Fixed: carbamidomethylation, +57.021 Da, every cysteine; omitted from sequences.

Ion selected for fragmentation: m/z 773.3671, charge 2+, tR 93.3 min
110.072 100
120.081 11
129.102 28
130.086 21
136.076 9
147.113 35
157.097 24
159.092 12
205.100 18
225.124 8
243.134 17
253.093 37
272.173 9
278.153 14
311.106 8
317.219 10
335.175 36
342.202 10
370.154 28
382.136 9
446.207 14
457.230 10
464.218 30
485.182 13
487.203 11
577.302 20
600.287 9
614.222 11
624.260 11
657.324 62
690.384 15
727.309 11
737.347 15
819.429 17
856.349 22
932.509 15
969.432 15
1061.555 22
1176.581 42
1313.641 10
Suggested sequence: TMHDELEIIEGMK (99%)
Error: -1.2 ppm | Matched intensity: 83% | Bond coverage: 11 of 12 | Source protein: 60 kDa heat shock protein, mitochondrial (hspd1, A0A8P4KN40) | Protein positions: 206-218
Peak identities:
110.072 100 H immonium
120.081 11 ?
129.102 28 y1-H2O
130.086 21 y1-NH3
136.076 9 ?
147.113 35 y1
157.097 24 ?
159.092 12 ?
205.100 18 a2
225.124 8 EL-H2O internal
243.134 17 EL internal
253.093 37 HD internal
272.173 9 ?
278.153 14 y2
311.106 8 ?
317.219 10 ?
335.175 36 y3
342.202 10 ?
370.154 28 b3
382.136 9 HDE internal
446.207 14 y4-H2O
457.230 10 ?
464.218 30 y4
485.182 13 b4
487.203 11 DELE internal
577.302 20 y5
600.287 9 ?
614.222 11 b5
624.260 11 ?
657.324 62 y11++
690.384 15 y6
727.309 11 b6
737.347 15 ?
819.429 17 y7
856.349 22 b7
932.509 15 y8
969.432 15 b8
1061.555 22 y9
1176.581 42 y10
1313.641 10 y11

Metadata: The sample originates from Dicentrarchus labrax. Proteins were subjected to digestion with trypsin. The mass spectrometer was Q Exactive.